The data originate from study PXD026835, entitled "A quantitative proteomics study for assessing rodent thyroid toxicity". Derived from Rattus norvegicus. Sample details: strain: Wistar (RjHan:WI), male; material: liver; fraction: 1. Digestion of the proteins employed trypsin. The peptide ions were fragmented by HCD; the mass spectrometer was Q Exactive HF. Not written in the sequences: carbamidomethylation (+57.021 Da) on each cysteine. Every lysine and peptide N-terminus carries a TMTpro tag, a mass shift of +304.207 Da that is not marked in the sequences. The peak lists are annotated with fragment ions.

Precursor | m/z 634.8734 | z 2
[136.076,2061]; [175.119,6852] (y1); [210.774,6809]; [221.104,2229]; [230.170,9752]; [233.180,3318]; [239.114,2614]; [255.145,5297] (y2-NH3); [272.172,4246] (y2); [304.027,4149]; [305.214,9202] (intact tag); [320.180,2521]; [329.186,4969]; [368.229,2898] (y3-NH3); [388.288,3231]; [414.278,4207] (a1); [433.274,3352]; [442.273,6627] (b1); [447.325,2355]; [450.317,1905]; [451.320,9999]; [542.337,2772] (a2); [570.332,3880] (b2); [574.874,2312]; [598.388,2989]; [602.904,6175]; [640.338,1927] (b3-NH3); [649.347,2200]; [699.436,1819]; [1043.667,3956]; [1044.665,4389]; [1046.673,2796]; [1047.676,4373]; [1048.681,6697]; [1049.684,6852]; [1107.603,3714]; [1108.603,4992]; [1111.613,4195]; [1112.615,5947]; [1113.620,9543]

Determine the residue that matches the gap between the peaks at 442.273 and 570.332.
The interval measures 128.059 and matches glutamine (Q), residue mass 128.059.

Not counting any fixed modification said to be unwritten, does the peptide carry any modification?
Modifications to report: none.

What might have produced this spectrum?
HQSVQLPR, 99%

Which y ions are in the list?
y1 and y2.

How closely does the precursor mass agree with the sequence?
Since the calculated m/z is 634.8734, the error works out to +0.1 ppm.